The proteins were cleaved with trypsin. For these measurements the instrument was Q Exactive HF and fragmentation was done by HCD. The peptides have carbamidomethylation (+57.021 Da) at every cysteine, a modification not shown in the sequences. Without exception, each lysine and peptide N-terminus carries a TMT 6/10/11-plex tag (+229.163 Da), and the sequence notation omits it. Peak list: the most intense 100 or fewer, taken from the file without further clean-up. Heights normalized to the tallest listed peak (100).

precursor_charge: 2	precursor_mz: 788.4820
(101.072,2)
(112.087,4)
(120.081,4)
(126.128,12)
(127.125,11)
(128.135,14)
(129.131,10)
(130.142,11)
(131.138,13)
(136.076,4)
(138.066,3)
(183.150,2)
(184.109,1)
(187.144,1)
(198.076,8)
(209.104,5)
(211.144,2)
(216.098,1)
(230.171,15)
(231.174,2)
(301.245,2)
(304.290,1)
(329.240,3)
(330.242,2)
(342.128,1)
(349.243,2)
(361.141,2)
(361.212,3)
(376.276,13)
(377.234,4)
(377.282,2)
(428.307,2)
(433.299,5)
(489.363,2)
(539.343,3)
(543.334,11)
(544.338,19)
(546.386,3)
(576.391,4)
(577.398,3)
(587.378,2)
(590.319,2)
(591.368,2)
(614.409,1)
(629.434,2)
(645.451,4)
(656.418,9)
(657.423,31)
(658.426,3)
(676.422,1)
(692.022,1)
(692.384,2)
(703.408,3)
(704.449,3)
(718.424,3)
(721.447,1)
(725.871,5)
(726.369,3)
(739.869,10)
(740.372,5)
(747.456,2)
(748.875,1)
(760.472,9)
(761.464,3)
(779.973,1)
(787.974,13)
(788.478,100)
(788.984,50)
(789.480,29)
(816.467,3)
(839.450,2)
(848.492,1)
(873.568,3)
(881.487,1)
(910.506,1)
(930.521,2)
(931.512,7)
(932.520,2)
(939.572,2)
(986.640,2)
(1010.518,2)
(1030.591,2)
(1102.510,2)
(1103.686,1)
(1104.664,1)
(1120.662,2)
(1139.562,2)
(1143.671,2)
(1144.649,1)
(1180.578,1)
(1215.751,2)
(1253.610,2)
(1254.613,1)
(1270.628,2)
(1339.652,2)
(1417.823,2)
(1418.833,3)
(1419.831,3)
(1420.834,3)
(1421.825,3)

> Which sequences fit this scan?
MTQLLDVLGK
Conf.: 99%

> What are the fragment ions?
376.276: y1
433.299: y2
546.386: y3
645.451: y4
760.472: y5
873.568: y6
986.640: y7
1215.751: y9
361.212: b1
590.319: b3
703.408: b4
931.512: b6
1030.591: b7
1143.671: b8
779.973: parent-NH3²⁺
788.478: parent²⁺
101.072: immonium Q
230.171: whole tag
126.128: reporter
127.125: reporter
128.135: reporter
129.131: reporter
130.142: reporter
131.138: reporter
231.174: whole tag M+1
377.282: y1 M+1
788.984: parent²⁺ M+1
789.480: parent²⁺ M+2
932.520: b6 M+1

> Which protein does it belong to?
UDP-glucose glycoprotein glucosyltransferase 2 (ENSRNOG00000063112, A0A8I6AAP2), residues 987 to 996; the same sequence is also encoded elsewhere (other genes: 1).